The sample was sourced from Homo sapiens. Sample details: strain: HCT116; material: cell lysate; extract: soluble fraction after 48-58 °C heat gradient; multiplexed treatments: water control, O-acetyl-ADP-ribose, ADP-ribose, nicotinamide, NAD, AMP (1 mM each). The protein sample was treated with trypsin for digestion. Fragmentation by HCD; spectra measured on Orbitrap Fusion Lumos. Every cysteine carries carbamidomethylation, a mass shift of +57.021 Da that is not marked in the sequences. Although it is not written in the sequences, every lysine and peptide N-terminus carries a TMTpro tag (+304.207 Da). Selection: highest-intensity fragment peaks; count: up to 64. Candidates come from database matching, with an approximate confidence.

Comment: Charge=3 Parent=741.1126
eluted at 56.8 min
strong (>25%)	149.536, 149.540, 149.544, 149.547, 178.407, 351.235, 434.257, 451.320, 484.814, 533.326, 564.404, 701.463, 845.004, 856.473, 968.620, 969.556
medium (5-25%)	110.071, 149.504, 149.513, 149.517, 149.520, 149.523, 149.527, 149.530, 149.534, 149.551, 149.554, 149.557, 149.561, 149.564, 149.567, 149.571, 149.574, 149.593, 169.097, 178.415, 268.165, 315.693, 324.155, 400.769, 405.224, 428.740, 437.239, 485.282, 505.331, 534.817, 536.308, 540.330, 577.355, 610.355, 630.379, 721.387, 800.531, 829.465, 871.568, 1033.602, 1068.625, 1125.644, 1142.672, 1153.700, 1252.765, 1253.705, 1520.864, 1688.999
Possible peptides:
1. EVPPELVGQPAVHLK | 99%
Elemental formula: C90[13C]14H171N21[15N]4O27 | Calculated mass: 2220.3127 Da | Mass error: +1.5 ppm | Bond coverage: 13 of 14 | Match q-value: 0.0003 | From protein: Calpain-1 catalytic subunit (CAPN1, P07384) | Position in protein: 447-461 | Species: Homo sapiens | Order not shown by the fragments: P4-E5
Ion assignments: {"110.071": "immonium H", "169.097": "internal PA", "268.165": "internal PAV", "324.155": "internal PPE", "351.235": "y3++", "400.769": "y4++", "405.224": "internal PAVH", "434.257": "b1", "437.239": "internal PPEL", "451.320": "y1", "484.814": "y6++", "505.331": "a2", "533.326": "b2", "536.308": "internal PPELV", "540.330": "y7-NH3++", "564.404": "y2", "577.355": "y8++", "630.379": "b3", "701.463": "y3", "800.531": "y4", "829.465": "b13++", "845.004": "y13++", "856.473": "b5", "871.568": "y5", "968.620": "y6", "969.556": "b6", "1068.625": "b7", "1125.644": "b8", "1153.700": "y8", "1252.765": "y9", "1253.705": "b9", "1520.864": "b12", "1688.999": "y13"}